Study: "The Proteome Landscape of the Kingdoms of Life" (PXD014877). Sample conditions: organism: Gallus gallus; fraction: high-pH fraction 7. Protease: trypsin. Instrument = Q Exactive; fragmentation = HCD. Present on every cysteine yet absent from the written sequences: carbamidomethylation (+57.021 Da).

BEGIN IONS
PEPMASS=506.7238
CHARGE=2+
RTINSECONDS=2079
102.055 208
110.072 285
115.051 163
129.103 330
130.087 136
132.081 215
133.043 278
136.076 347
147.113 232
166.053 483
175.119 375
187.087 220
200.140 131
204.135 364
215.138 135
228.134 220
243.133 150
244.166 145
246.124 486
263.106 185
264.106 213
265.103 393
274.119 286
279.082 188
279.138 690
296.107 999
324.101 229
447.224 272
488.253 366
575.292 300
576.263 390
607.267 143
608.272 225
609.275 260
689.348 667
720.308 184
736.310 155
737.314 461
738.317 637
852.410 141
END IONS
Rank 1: CYIENEGK (0.99)
PTMs: only the fixed ones | Chemical formula: C42H65N11O16S | Monoisotopic mass: 1011.4331 Da | Precursor error: -0.1 ppm | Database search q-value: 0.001 | Observed mass: 1011.433 Da | Cleavage: one end was not made by the enzyme | Order not fixed by the main ion series: N5-E6
What each peak is: 147.113 y1 | 204.135 y2 | 447.224 y4 | 576.263 y5 | 689.348 y6 | 852.410 y7 | 324.101 b2 | 129.103 y1-H2O | 130.087 y1-NH3 | 133.043 a1 | 296.107 a2 | 102.055 immonium E | 136.076 immonium Y